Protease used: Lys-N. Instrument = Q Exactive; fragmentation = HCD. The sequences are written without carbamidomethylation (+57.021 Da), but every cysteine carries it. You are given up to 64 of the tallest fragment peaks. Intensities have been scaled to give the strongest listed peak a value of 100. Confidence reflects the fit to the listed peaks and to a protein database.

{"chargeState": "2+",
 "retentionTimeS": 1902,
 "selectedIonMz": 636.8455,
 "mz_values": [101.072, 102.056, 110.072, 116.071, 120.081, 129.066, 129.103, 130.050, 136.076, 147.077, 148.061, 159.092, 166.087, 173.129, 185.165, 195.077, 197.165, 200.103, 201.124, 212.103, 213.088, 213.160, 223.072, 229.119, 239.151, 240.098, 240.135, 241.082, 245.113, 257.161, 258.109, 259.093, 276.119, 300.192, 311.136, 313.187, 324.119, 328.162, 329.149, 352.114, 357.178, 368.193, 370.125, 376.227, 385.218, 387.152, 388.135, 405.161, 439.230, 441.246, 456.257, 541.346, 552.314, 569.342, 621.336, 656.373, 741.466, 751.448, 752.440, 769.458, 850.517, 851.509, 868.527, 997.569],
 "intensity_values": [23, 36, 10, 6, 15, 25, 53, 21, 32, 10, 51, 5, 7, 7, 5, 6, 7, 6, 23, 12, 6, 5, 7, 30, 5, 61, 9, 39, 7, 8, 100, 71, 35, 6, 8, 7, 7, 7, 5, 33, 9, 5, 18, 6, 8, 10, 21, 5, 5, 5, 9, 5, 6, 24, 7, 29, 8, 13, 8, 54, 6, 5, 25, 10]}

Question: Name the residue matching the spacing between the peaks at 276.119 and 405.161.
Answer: Gap 129.042: glutamate (E), residue mass 129.043.

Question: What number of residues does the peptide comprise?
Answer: Residues: 11.

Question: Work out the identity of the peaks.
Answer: 148.061: y1 +E, 276.119: y2 +Q, 405.161: y3 +E, 257.161: b2 +KQ, 385.218: b3 +Q, 456.257: b4 +A, 569.342: b5 +L, 656.373: b6 +S, 769.458: b7 +I, 868.527: b8 +V, 997.569: b9 +E, 130.050: y1-H2O, 258.109: y2-H2O, 259.093: y2-NH3, 387.152: y3-H2O, 388.135: y3-NH3, 239.151: b2-H2O, 240.135: b2-NH3, 368.193: b3-NH3, 439.230: b4-NH3, 552.314: b5-NH3, 751.448: b7-H2O, 376.227: b7-H2O(2+), 850.517: b8-H2O, 541.346: a5, 741.466: a7, 173.129: int. LS-CO, 185.165: int. IV-CO, 200.103: int. QA, 201.124: int. LS, 213.160: int. IV, 229.119: int. VE, 300.192: int. SIV, 313.187: int. QAL, 328.162: int. QQA, 357.178: int. VEQ, 441.246: int. QQAL, 101.072: imm. Q, 102.056: imm. E

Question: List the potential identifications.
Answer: KQQALSIVEQE
Probability correct: 99%
Close rivals: none